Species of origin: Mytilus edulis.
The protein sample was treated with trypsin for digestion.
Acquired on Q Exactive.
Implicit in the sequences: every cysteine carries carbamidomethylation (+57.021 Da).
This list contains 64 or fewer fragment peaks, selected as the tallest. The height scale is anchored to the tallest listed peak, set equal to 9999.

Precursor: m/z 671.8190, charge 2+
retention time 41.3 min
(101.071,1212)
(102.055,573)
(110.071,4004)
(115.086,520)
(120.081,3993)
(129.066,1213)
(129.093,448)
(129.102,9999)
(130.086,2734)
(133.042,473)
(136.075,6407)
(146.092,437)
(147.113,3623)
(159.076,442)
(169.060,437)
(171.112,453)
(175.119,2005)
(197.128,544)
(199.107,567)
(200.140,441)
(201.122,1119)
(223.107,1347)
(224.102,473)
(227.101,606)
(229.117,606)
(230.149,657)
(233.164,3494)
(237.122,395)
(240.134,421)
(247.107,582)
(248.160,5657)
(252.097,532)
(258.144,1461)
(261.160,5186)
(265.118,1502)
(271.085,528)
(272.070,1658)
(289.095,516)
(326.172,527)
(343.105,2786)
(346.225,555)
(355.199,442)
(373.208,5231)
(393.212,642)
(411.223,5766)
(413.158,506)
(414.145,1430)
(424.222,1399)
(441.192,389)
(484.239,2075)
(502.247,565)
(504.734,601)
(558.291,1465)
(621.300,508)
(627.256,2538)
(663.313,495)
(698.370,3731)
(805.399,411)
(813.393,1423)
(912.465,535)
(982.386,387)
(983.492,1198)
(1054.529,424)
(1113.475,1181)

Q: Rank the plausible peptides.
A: QCAAVDPVEPEK
Match probability: 0.99
Other candidates: none found

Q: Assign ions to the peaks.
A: 101.071 [a1+], 102.055 [immonium E], 129.102 [y1-H2O+], 130.086 [y1-NH3+], 133.042 [immonium C(cam)], 147.113 [y1+], 258.144 [y2-H2O+], 271.085 [b2-H2O+], 272.070 [b2-NH3+], 289.095 [b2+], 326.172 [int PVE], 343.105 [b3-NH3+], 355.199 [y3-H2O+], 373.208 [y3+], 411.223 [int VDPV], 413.158 [b4-H2O+], 414.145 [b4-NH3+], 484.239 [y4-H2O+], 502.247 [y4+], 627.256 [b6-H2O+], 663.313 [precursor-NH3++], 698.370 [y6+], 813.393 [y7+], 912.465 [y8+], 983.492 [y9+], 1054.529 [y10+]

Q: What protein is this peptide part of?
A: hydroxyacylglutathione hydrolase (MEDL_20157, A0A8S3RCX3), residues 59 to 70.

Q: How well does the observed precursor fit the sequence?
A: A theoretical m/z of 671.8190 puts the error at 0.0 ppm.

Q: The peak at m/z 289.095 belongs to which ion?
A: Peak m/z 289.095 -> b2+: the first 2 residues (QC), charge 1+.